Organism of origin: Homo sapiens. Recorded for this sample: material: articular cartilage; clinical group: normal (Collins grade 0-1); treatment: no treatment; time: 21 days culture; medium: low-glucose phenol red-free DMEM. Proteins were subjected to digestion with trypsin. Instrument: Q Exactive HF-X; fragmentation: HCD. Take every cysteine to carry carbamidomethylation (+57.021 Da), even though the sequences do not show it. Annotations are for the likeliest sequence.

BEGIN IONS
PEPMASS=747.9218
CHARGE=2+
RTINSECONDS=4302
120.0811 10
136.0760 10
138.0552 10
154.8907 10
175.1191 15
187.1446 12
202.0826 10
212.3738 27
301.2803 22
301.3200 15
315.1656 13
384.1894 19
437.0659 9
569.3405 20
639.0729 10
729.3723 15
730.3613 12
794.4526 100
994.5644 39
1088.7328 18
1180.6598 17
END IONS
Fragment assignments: y1 +R at 175.1191; y5 at 569.3405; y7 +PQ at 794.4526; y9 +SI at 994.5644; y11 +SV at 1180.6598; b2 +NS at 202.0826; b3 +L at 315.1656; b4-H2O at 384.1894
Peptide matches:
* NSLSVSIPQPSPLR (0.90)
Chemical formula: C65H111N19O21
Monoisotopic mass: 1493.8202 Da
Mass error: +5.9 ppm
Matched intensity: 57%
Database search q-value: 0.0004
Protein's organism: Homo sapiens
Order taken from the database: N1-S2, S4-V5, S6-I7, P8-Q9, P10-L13